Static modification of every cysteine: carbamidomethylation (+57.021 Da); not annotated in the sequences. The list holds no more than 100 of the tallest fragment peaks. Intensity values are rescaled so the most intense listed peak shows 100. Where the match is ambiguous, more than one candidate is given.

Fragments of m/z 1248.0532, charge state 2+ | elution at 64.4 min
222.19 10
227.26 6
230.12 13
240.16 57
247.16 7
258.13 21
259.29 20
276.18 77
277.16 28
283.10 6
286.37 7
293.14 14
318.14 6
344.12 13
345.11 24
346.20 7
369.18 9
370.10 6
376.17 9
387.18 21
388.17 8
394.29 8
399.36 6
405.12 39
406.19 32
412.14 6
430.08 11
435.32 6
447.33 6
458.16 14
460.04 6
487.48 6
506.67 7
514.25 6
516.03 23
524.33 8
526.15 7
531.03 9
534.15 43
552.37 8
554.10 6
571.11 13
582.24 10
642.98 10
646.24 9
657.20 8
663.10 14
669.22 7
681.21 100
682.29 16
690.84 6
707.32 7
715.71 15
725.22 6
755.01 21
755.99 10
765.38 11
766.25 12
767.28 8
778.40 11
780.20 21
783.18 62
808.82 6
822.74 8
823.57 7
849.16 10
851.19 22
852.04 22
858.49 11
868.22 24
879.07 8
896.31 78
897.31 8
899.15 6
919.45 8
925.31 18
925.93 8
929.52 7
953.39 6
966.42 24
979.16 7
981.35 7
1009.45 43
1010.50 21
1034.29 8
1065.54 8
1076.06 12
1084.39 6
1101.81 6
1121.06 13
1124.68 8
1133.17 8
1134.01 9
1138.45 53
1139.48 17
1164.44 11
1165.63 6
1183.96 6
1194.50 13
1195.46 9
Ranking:
* NDDWDHLLEYEVDAVFEEKE - 0.99
Modifications: none
Calculated mass: 2494.0812 Da
Error: +4.3 ppm
Share of listed intensity explained: 52%
Backbone bonds with an ion: 16 of 19
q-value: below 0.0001
Source protein: Septum site-determining protein DivIVA (divIVA, P71021)
Protein's organism: Bacillus subtilis
Order not fixed by the main ion series: N1-D2, D13-A14, K19-E20
Marked peaks: 230.12 is b2; 258.13 is y2-H2O; 276.18 is y2; 345.11 is b3; 387.18 is y3-H2O; 405.12 is y3; 514.25 is b4-NH3; 531.03 is b4; 534.15 is y4; 646.24 is b5; 681.21 is y5; 682.29 is y5 M+1; 766.25 is b6-NH3; 767.28 is b6-NH3 M+1; 780.20 is y6; 783.18 is b6; 858.49 is b14++; 868.22 is a7; 896.31 is b7; 897.31 is b7 M+1; 966.42 is y8; 981.35 is a8; 1009.45 is b8; 1010.50 is b8 M+1; 1065.54 is y9; 1076.06 is y17++; 1138.45 is b9; 1139.48 is b9 M+1; 1194.50 is y10; 1195.46 is y10 M+1

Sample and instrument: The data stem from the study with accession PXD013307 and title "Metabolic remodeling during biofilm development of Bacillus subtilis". The specimen is from Bacillus subtilis subsp. subtilis NCIB 3610 = ATCC 6051 = DSM 10. Sample details: strain: NCIB 3610; material: pellicle biofilm cells; time: 28 h. Digestion: trypsin. The method of fragmentation was HCD. Expect fragment mass errors of up to 0.5 m/z.